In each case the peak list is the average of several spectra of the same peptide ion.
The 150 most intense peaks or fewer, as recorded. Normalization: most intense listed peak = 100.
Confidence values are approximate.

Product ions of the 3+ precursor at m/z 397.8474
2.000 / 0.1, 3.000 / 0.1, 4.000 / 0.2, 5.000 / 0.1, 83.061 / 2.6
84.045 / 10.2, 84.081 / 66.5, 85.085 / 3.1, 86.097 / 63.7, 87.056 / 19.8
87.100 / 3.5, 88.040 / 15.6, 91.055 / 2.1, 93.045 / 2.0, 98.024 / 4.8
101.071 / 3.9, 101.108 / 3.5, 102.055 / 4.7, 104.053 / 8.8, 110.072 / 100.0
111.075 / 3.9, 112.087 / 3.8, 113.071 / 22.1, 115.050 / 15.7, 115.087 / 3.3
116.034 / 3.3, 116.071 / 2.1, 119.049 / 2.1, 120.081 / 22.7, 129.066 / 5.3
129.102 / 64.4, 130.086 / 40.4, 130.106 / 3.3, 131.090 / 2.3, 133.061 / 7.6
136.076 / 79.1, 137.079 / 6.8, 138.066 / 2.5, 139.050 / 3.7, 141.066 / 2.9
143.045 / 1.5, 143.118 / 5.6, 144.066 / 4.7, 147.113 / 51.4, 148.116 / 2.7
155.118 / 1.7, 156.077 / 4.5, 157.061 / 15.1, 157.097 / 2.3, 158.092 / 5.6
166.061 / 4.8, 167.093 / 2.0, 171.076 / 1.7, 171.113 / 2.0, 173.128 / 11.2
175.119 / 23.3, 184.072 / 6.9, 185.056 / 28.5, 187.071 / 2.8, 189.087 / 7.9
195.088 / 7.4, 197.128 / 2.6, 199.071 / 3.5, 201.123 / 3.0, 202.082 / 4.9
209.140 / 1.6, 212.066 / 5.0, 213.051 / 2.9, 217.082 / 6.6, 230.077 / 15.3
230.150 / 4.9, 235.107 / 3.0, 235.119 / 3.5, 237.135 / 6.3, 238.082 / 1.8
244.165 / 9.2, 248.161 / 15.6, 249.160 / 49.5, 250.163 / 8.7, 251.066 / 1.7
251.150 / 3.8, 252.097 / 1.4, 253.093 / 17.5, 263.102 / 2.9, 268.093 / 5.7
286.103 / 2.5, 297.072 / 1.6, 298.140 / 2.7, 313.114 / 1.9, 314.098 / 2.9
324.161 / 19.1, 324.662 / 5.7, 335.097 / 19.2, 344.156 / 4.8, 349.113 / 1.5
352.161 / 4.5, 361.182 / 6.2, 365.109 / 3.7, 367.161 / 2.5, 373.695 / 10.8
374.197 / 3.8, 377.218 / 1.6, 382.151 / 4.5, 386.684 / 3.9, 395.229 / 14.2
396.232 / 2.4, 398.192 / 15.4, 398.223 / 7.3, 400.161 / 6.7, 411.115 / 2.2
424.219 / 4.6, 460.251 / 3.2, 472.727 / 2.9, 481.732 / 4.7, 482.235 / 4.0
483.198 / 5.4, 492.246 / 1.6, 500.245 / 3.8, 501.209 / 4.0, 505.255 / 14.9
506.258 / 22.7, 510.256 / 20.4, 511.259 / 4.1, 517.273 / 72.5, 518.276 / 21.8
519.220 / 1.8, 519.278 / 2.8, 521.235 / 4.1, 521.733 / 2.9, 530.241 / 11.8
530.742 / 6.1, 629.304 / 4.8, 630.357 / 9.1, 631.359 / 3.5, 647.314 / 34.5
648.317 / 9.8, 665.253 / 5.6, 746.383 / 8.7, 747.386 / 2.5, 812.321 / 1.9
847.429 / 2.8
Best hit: NN[Deamidated]DTVHDFTK (confidence 0.65); alternatively N[Deamidated]NDTVHDFTK (confidence 0.30)
Protein match: Cytosol non-specific dipeptidase (pepD, P15288)
Species: Escherichia coli
Annotated peaks, assuming the first: immonium K-NH3 84.08; immonium K-NH3 isotope 85.09; a1 87.06; immonium D 88.04; immonium K 101.11; immonium H 110.07; immonium H isotope 111.08; y2-NH3^2+ 116.07; immonium F 120.08; y1-H2O 129.10; y1-NH3 130.09; y1-H2O isotope 130.11; y1-NH3 isotope 131.09; y1 147.11; y1 isotope 148.12; a2 202.08; b2-H2O 212.07; b2-NH3 213.05; b2 230.08; y2-H2O 230.15; y2 248.16; y5^2+ 324.16; y5^2+ isotope 324.66; internal VHD 352.16; y6^2+ 373.70; y6^2+ isotope 374.20; y3-H2O 377.22; y3 395.23; y3 isotope 396.23; internal HDF 400.16; y7^2+ 424.22; y8-H2O^2+ 472.73; y8^2+ 481.73; y8^2+ isotope 482.24; y4-H2O 492.25; internal HDFT 501.21; y4 510.26; y4 isotope 511.26; y9-H2O^2+ 530.24; y9-H2O^2+ isotope 530.74; y5-H2O 629.30; y5 647.31; y5 isotope 648.32; b6-NH3 665.25; y6 746.38; y6 isotope 747.39; y7 847.43

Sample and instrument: The sample was taken from Escherichia coli. MS2 fragmentation method: HCD.